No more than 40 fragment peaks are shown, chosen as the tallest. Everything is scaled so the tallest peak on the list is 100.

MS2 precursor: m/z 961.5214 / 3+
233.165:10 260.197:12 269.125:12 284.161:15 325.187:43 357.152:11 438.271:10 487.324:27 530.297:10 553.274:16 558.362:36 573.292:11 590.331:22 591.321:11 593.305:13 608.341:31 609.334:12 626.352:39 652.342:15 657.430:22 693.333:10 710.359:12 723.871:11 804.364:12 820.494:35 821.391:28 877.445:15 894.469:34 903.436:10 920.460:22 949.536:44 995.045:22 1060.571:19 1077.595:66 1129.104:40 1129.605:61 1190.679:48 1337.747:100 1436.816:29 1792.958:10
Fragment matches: 260.20 is y2 | 487.32 is y4 | 558.36 is y5 | 657.43 is y6 | 820.49 is y7 | 949.54 is y8 | 1077.60 is y9 | 1190.68 is y10 | 1337.75 is y11 | 1436.82 is y12 | 1792.96 is y15 | 995.05 is y17++ | 1129.10 is y20++ | 626.35 is b6 | 894.47 is b9 | 1060.57 is y9-NH3 | 530.30 is y9-H2O++ | 284.16 is b3-H2O | 608.34 is b6-H2O | 877.45 is b9-NH3 | 269.13 is internal NPG | 325.19 is internal PLN | 357.15 is internal NNQ | 553.27 is internal PVNNQ | 593.31 is internal PLNPGN | 652.34 is internal PVNNQV | 1129.61 is y20++ 13C
Interpretation: ISTPLNPGNPVNNQVFIQEYVANLLK 99%
Modifications: none; Elemental formula: C131H208N34O39; Precursor error: +3.0 ppm; Bond coverage: 13 of 25; Order not fixed by the main ion series: I1-N6, P7-N9, P10-V11, N12-Q14, N23-L24, L25-K26

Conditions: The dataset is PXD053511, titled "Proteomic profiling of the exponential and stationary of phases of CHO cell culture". Sample from Cricetulus griseus. The sample: strain: CHO-K1GS (non-antibody producing); material: cell pellet; medium: CD FortiCHO with 4 mM L-glutamine; treatment: cycloheximide before harvest; dose: 100 µg/ml for 5 min; time: 96 h (exponential phase). The peptides come from proteins digested with trypsin. Mass spectrometer Orbitrap Eclipse, fragmentation HCD.